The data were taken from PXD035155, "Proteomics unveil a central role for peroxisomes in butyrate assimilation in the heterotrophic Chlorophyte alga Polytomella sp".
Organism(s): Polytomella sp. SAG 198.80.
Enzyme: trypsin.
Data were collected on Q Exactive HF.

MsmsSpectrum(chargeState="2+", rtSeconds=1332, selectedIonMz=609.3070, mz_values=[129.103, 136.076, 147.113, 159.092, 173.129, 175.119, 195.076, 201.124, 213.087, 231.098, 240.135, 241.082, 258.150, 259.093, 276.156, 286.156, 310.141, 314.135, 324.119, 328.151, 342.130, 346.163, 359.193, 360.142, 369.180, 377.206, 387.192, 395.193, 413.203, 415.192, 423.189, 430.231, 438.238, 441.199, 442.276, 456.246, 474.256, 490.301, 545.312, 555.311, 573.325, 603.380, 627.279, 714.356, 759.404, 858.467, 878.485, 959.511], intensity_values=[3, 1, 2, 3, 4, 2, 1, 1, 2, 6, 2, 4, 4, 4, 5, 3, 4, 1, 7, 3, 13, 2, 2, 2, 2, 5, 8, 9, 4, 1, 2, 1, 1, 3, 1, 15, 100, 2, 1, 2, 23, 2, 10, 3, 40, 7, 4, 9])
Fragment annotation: y1 at 147.11, y2 at 276.16, y3 at 377.21, y4 at 474.26, y5 at 573.33, y6 at 759.40, y7 at 858.47, y8 at 959.51, b2 at 259.09, b3 at 360.14, y1-H2O at 129.10, y3-H2O at 359.19, y4-H2O at 456.25, y5-H2O at 555.31, b2-H2O at 241.08, b3-H2O at 342.13, b4-H2O at 441.20, b5-H2O at 627.28, a2 at 231.10, internal TV-CO at 173.13, internal TV at 201.12, internal VW at 286.16, internal PTE-H2O at 310.14, internal PTE at 328.15, Imm-W at 159.09
Match: EETVWVPTEK
Assignment confidence: near certain
Chemical formula: C55H84N12O19
Theoretical neutral mass: 1216.5976 Da
Mass error: +1.5 ppm
Intensity explained: 81%